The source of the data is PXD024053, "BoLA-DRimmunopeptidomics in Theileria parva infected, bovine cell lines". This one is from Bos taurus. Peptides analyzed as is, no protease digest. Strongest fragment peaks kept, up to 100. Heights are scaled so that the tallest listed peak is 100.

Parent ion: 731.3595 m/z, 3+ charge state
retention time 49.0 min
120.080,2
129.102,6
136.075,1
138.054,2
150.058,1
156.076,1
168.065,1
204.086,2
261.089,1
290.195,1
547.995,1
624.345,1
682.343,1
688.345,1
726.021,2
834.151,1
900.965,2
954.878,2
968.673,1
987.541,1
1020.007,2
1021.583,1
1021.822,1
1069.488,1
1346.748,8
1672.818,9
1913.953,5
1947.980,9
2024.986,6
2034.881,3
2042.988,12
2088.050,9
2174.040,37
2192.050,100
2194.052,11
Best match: EDFKALQKYEKEKFEEM
Confidence: fairly confident
Mods: none; Theoretical neutral mass: 2191.0507 Da; Matched intensity: 62%; Backbone bonds with an ion: 7 of 16; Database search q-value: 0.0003; Source protein: T-complex protein 1 subunit epsilon (CCT5, F1MWD3); Species: Bos taurus
Interpreted peaks: 2192.050 prec; 2042.988 b16; 1672.818 y13; 1947.980 y15; 2024.986 b16-H2O; 1913.953 b15; 900.965 y14++; 120.080 immonium F; 688.345 y16+++; 261.089 y2-H2O; 136.075 immonium Y; 682.343 b11-NH3++; 1069.488 y8; 150.058 y1